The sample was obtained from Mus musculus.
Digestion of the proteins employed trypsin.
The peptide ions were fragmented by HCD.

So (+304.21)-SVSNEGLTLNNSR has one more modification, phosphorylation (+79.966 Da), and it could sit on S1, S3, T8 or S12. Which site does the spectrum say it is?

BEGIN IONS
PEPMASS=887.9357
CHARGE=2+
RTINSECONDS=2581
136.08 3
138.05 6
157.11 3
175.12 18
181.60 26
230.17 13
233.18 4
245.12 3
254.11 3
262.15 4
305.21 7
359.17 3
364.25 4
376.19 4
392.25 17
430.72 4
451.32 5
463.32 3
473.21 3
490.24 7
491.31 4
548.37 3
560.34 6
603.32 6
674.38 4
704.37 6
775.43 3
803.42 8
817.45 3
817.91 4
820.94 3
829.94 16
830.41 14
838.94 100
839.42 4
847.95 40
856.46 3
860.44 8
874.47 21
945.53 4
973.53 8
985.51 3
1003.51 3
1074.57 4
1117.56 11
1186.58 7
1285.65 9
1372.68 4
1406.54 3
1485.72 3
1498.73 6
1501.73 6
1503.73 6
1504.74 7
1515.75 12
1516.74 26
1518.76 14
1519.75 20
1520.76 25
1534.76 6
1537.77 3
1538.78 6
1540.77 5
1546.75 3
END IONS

(+304.21)-SVS(+79.97)NEGLTLNNSR, modified at S3. ion(s): b(1) at 392.25 and b(2) at 491.31 | fits: S3 | does not fit: S1. S3, not T8, is consistent with y(6) at 704.37, y(8) at 874.47 and y(10) at 1117.56. Ion(s) y(4) at 490.24, y(8) at 874.47 and y(10) at 1117.56: match for S3, no match for S12.

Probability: 99%
Annotated peaks: y(1) = 175.12, y(2) = 262.15, y(3) = 376.19, y(4) = 490.24, y(5) = 603.32, y(6) = 704.37, y(7) = 817.45, y(8) = 874.47, y(9) = 1003.51, y(10) = 1117.56, b(1) = 392.25, b(2) = 491.31, b(9) = 1285.65, y(1)-H2O = 157.11, y(2)-NH3 = 245.12, y(3)-NH3 = 359.17, y(4)-NH3 = 473.21, y(8)-H2O = 856.46, y(9)-H2O = 985.51, y(11)-H3PO4 = 1186.58, b(3)-H3PO4 = 560.34, b(4)-H3PO4 = 674.38, b(5)-H3PO4 = 803.42, b(6)-H3PO4 = 860.44, b(7)-H3PO4 = 973.53, b(8)-H3PO4 = 1074.57, a(1) = 364.25, a(2) = 463.32, p-H3PO4++ = 838.94, whole tag = 305.21